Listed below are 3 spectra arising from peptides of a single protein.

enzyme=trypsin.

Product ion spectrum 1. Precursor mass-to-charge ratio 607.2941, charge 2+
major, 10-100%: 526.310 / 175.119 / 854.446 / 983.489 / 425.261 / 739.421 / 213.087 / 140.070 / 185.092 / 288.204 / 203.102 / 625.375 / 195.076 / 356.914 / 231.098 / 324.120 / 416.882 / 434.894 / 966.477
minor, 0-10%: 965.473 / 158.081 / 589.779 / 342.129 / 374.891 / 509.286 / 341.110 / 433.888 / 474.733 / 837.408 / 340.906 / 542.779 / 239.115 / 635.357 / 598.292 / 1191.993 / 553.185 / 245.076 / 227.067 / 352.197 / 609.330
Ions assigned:
y4 526.310
y1 175.119
y7 854.446
y8 983.489
y3 425.261
y6 739.421
b2-H2O 213.087
y2 288.204
a2 203.102
y5 625.375
b2 231.098
y8-NH3 966.477
y8-H2O 965.473
b3-H2O 342.129
y4-NH3 509.286
y9++ 542.779
internal TH 239.115
precursor-H2O++ 598.292
internal ED 245.076
internal ED-H2O 227.067
internal THL 352.197
Leading candidate: ETEDNVTHLR, probability 99%

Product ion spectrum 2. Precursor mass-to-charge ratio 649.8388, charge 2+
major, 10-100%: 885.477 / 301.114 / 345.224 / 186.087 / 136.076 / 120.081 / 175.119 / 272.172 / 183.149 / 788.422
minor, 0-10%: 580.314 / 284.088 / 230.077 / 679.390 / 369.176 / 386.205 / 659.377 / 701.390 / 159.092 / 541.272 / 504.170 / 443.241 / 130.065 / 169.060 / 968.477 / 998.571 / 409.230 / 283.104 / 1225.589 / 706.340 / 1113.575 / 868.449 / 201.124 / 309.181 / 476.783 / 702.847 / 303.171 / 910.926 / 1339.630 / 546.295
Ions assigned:
y9 885.477
b3 301.114
y3 345.224
b2 186.087
y1 175.119
y8 788.422
b3-NH3 284.088
internal ND 230.077
y8-NH3++ 386.205
y7 701.390
y9++ 443.241
b2-NH3 169.060
y10 998.571
b3-H2O 283.104
y11 1113.575
y9-NH3 868.449
Leading candidate: ANDLPSGALDGLR, probability 99%

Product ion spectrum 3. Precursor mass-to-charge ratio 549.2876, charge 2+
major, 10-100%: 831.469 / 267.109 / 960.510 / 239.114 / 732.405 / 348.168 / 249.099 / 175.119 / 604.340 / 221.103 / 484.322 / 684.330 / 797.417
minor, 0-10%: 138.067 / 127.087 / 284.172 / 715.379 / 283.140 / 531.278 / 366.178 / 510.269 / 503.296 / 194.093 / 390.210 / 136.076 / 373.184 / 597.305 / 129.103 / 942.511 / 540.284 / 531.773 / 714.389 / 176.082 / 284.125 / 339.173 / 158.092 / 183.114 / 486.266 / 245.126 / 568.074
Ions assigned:
y7 831.469
b2 267.109
y8 960.510
a2 239.114
y6 732.405
b3-H2O 348.168
b2-H2O 249.099
y1 175.119
y5 604.340
y6-NH3 715.379
b3 366.178
y4 503.296
y3 390.210
y3-NH3 373.184
precursor-H2O++ 540.284
y6-H2O 714.389
y1-NH3 158.092
y4-NH3 486.266
y2-NH3 245.126
Leading candidate: HEVQTLQSR, probability 99%

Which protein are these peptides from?
Dynein heavy chain 2 (PTSG_03676, F2U697, Salpingoeca rosetta).